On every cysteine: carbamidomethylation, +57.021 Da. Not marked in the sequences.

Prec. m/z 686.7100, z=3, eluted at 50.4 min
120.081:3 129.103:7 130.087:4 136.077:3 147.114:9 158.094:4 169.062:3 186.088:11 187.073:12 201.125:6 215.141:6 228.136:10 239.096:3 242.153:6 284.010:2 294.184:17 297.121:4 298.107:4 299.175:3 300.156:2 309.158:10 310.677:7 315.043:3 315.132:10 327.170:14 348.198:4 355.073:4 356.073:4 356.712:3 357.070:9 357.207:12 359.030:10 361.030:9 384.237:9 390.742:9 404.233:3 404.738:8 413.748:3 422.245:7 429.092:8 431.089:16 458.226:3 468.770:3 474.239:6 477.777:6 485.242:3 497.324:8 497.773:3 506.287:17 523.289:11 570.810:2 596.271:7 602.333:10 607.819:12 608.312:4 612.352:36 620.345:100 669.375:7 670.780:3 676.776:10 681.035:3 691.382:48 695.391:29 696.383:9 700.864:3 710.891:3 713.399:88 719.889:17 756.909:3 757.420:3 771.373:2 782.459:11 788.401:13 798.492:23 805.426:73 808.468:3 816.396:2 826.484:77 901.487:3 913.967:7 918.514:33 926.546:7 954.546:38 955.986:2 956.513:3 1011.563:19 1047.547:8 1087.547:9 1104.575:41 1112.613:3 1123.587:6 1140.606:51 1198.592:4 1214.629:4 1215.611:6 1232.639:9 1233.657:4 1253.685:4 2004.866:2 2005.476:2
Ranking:
* RVQLDTIQGELNAPTQFK (confidence 0.99)
PTMs: none; Intensity explained: 86%; Bonds covered: 15 of 17; Source protein: Nucleoporin p54 (NUP54, Q7Z3B4); Species: Homo sapiens; Observed mass: 2057.108 Da; Order not fixed by the main ion series: R1-Q3
Annotated peaks: imm(F) 120.081, y1-H2O 129.103, y1-NH3 130.087, y1 147.114, QG-CO internal 158.094, GE-H2O internal 169.062, QG internal 186.088, GE internal 187.073, TI internal 215.141, VQ internal 228.136, QL internal 242.153, y2 294.184, QGE-H2O internal 297.121, IQG internal 299.175, GEL internal 300.156, PTQ-H2O internal 309.158, y5²⁺ 310.677, QGE internal 315.132, PTQ internal 327.170, b6-H2O²⁺ 348.198, b6²⁺ 357.207, b3 384.237, y3-H2O 404.233, b7-H2O²⁺ 404.738, b7²⁺ 413.748, y3 422.245, QLDT internal 458.226, b8-H2O²⁺ 468.770, PTQF internal 474.239, b8²⁺ 477.777, b4 497.324, b9-NH3²⁺ 497.773, b9²⁺ 506.287, y4 523.289, b10²⁺ 570.810, y5-H2O 602.333, y11-H2O²⁺ 607.819, y11-NH3²⁺ 608.312, b5 612.352, y5 620.345, p-NH3³⁺ 681.035, y6 691.382, b6-H2O 695.391, b6-NH3 696.383, b13-H2O²⁺ 710.891, b6 713.399, b13²⁺ 719.889, y7-NH3 788.401, a7 798.492, y7 805.426, b7-H2O 808.468, b7 826.484, y8-NH3 901.487, y8 918.514, a8 926.546, b8 954.546, b17²⁺ 956.513, b9 1011.563, y9 1047.547, y10-NH3 1087.547, y10 1104.575, a10 1112.613, b10-NH3 1123.587, b10 1140.606, y11-H2O 1214.629, y11-NH3 1215.611, y11 1232.639, b11 1253.685

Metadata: In terms of species, the sample is from Homo sapiens. The peptide ions were fragmented by HCD.